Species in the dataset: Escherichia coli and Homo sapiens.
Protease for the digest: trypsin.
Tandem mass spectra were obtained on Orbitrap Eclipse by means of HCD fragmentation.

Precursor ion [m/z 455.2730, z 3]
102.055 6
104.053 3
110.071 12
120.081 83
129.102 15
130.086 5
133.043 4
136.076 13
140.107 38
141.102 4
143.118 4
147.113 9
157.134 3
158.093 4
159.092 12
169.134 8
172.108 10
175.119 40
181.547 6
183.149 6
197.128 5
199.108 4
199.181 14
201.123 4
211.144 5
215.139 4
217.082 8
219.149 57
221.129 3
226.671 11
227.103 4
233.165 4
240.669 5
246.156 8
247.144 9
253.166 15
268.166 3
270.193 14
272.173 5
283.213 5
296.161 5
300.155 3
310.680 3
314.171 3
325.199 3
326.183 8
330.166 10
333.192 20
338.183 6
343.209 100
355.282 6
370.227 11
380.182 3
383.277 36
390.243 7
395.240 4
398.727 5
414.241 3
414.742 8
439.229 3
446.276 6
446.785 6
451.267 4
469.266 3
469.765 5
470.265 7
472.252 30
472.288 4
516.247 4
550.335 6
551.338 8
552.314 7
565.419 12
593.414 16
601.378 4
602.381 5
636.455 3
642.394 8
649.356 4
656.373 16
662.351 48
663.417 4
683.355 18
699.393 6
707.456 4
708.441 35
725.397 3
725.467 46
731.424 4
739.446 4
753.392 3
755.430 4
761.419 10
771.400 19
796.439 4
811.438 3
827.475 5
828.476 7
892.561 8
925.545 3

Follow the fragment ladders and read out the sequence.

Precursor m/z = 455.2730, charge = 3+, neutral mass = 1362.797 Da.

With water plus a proton (19.018) as the starting point, the y ladder from the C-terminus reads:
y1 175.119: +156.101 = R
y2 246.156: +71.037 = A
y3 343.209: +97.053 = P
y4 472.252: +129.043 = E
y? 656.373: +184.121 = maybe A + L/I; order not shown
y? 771.400: +115.027 = D
Step from the last y ion to MH+: 592.40 = unidentified residues

Take a proton (1.007) as the start and read the b series from the N-terminus:
b2 270.193: +269.186 = maybe L/I + R; order not shown
b3 383.277: +113.084 = L/I
b5 593.414: +210.137 = maybe L/I + P; order not shown
b6 708.441: +115.027 = D
b? 892.561: +184.120 = maybe A + L/I; order not shown

That gives <269.186>L<210.137>D<184.120>EPAR; these steps do not settle the rest. L is written for L/I.

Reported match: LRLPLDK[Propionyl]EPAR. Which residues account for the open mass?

269.186 Da is LR, whose residues add up to 269.185.
210.137 Da is PL, whose residues add up to 210.137.
184.120 Da is K[Propionyl], whose residues add up to 184.121.
The whole peptide comes to 1362.798 Da, against 1362.797 measured.

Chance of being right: 90%
Assignments: [(343.209, "y3"), (175.119, "y1"), (383.277, "b3"), (708.441, "b6"), (472.252, "y4"), (771.400, "y6"), (656.373, "y5"), (593.414, "b5"), (253.166, "b2-NH3"), (270.193, "b2"), (565.419, "a5"), (172.108, "y3++"), (326.183, "y3-NH3"), (246.156, "y2"), (892.561, "b7"), (446.785, "b7++"), (102.055, "immonium E"), (355.282, "a3"), (240.669, "b4++"), (158.093, "y1-NH3"), (753.392, "y6-H2O"), (325.199, "y3-H2O")]